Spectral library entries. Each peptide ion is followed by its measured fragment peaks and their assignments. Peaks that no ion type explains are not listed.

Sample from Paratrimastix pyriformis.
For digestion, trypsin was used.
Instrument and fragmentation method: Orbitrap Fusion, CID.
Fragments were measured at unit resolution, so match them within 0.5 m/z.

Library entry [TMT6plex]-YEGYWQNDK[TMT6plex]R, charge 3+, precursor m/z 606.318
266.7 100.00 y2++
393.3 10.17 b1
515.4 5.55 y2-NH3
522.3 21.16 b2
532.4 19.00 y2
538.4 9.03 y6++
579.2 9.46 b3
600.6 52.28 precursor-H2O+++
648.3 36.28 y8++
712.9 18.65 y9++
714.3 5.68 a4
742.3 38.26 b4
743.3 4.55 b4 iso1
744.4 14.85 y4-NH3
821.9 69.28 b9++
928.4 10.43 b5
1056.5 14.53 b6
1057.7 7.71 b6 iso1
1285.7 65.19 b8
1286.7 11.38 b8 iso1
Match probability: 99%

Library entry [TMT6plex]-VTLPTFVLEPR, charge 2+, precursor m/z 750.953
255.2 6.43 y2-NH3
272.3 50.73 y2
301.4 12.87 a1
329.3 21.12 b1
402.3 2.48 a2
412.3 5.70 b2-H2O
430.3 26.73 b2
514.3 3.29 y4
515.4 10.32 a3
525.4 11.47 b3-H2O
543.3 40.23 b3
544.3 1.59 b3 iso1
613.4 2.77 y5
741.7 19.17 b5
888.6 15.80 b6
958.7 91.75 y8
987.7 17.26 b7
1071.8 19.19 y9
1100.8 15.86 b8
1173.0 73.78 y10
1201.9 5.00 a9
1211.9 1.36 b9-H2O
1230.0 100.00 b9
1326.9 1.92 b10
Match probability: 99%

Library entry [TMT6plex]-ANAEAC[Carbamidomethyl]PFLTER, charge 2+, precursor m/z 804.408
273.2 7.25 a1
301.3 12.24 b1
405.1 6.38 y3
415.3 18.87 b2
416.3 3.27 b2 iso1
458.3 13.43 a3
486.2 18.19 b3
501.3 3.96 y4-NH3
518.3 4.57 y4
587.3 10.64 a4
615.3 51.61 b4
658.3 4.36 a5
665.3 4.21 y5
686.4 34.30 b5
745.4 7.50 y6-NH3
762.4 34.55 y6
763.6 3.27 y6 iso1
795.7 100.00 precursor-H2O++
818.5 12.61 a6
829.5 3.78 b6-NH3
846.4 60.11 b6
922.5 20.26 y7
993.6 58.54 y8
1062.7 4.68 a8
1090.5 22.77 b8
1122.7 28.71 y9
1193.7 22.12 y10
1194.8 4.00 y10 iso1
1203.7 26.90 b9
1286.8 3.23 b10-H2O
1290.7 5.13 y11-NH3
1304.8 6.21 b10
1307.7 37.94 y11
1308.7 5.30 y11 iso1
1415.9 7.11 b11-H2O
1433.8 27.66 b11
1434.9 5.51 b11 iso1
Match probability: 99%

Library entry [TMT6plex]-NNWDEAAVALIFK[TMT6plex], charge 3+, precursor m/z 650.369
375.6 3.78 y4++
376.4 39.65 y1
377.4 6.12 y1 iso1
480.4 4.30 b6++
505.4 3.55 y2-H2O
516.0 20.46 b7++
523.4 100.00 y2
524.4 29.48 y2 iso1
565.5 50.47 b8++
600.7 54.69 b9++
636.4 26.18 y3
637.5 11.94 y3 iso1
657.6 68.24 b10++
713.7 54.03 b11++
749.5 8.24 y4
750.5 4.36 y4 iso1
787.8 53.68 b12++
820.6 5.53 y5
821.6 1.83 y5 iso1
1030.5 4.87 b7
1031.6 3.28 b7 iso1
1200.7 1.98 b9
1201.8 1.56 b9 iso1
Match probability: 99%

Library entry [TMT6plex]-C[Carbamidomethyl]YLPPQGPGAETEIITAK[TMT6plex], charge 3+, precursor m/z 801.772
376.3 54.74 y1
377.2 5.09 y1 iso1
429.4 3.00 y2-H2O
447.4 26.93 y2
448.4 2.82 y2 iso1
548.3 27.73 y3
549.3 4.91 y3 iso1
553.2 2.67 b2
635.8 3.44 b10++
661.4 20.73 y4
666.4 68.65 b3
680.1 17.35 y11++
751.0 5.22 b12++
774.5 8.67 y5
815.4 4.65 b13++
869.3 8.56 y15++
872.1 35.77 b14++
903.5 2.81 y6
928.6 39.89 b15++
970.0 9.48 b16-H2O++
979.2 28.74 b16++
988.6 9.78 b6
1004.5 4.54 y7
1005.7 100.00 b17-H2O++
Match probability: 99%

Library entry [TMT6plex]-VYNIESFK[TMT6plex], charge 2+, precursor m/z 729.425
301.4 20.08 a1
329.3 36.89 b1
376.3 24.23 y1
464.3 4.83 a2
492.3 25.44 b2
523.3 20.68 y2
578.4 3.74 a3
606.4 46.14 b3
607.4 4.90 b3 iso1
610.4 61.08 y3
611.3 3.67 y3 iso1
691.5 15.56 a4
719.4 28.71 b4
720.9 83.79 precursor-H2O++
739.5 44.24 y4
820.6 5.95 a5
848.5 46.70 b5
849.7 3.63 b5 iso1
852.6 26.71 y5
907.5 2.15 a6
917.5 3.56 b6-H2O
935.6 17.57 b6
949.6 5.86 y6-NH3
966.6 39.21 y6
1054.7 3.71 a7
1064.7 8.78 b7-H2O
1082.7 9.34 b7
1129.8 100.00 y7
Match probability: 99%